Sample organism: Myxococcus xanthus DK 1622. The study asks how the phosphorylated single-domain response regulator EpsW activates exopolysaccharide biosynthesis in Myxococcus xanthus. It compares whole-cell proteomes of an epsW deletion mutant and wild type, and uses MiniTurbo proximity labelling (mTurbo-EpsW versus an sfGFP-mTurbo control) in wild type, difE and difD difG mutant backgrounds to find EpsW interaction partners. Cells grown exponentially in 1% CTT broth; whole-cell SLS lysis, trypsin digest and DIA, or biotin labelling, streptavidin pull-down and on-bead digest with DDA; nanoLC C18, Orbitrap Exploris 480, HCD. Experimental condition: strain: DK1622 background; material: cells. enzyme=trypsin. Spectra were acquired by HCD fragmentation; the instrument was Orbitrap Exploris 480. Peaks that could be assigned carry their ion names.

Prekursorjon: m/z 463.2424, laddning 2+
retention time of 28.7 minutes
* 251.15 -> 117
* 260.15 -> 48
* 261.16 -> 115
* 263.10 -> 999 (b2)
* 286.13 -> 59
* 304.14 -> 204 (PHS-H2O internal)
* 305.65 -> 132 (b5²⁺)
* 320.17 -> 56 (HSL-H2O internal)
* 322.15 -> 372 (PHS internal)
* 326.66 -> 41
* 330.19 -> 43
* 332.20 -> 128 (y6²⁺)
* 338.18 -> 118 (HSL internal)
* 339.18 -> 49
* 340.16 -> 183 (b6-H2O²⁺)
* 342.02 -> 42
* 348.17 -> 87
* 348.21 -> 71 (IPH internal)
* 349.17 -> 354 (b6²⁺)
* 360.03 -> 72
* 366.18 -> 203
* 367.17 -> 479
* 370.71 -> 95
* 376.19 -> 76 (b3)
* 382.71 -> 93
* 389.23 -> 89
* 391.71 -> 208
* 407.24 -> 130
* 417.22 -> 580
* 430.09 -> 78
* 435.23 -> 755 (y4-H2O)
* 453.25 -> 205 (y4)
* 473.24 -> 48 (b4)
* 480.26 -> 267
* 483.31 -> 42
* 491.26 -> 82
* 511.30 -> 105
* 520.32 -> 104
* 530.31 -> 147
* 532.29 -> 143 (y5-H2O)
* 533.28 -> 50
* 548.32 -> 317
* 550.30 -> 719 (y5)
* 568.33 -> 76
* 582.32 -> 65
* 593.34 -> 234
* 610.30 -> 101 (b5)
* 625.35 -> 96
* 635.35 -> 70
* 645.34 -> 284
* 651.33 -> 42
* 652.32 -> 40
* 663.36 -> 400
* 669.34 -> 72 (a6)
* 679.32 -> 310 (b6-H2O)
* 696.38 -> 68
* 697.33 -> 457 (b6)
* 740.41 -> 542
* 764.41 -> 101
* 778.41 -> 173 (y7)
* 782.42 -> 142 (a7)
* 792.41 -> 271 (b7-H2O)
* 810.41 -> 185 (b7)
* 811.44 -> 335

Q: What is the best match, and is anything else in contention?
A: FDIPHSLP
Confidence in the match: 0.99

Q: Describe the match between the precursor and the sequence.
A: Calculated m/z: 463.2425; error: -0.3 ppm.

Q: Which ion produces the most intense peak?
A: m/z 263.10 corresponds to b2, i.e. the first 2 residues (FD), charge 1+.

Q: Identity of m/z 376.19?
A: The annotation at m/z 376.19 is b3, which stands for the first 3 residues (FDI), charge 1+.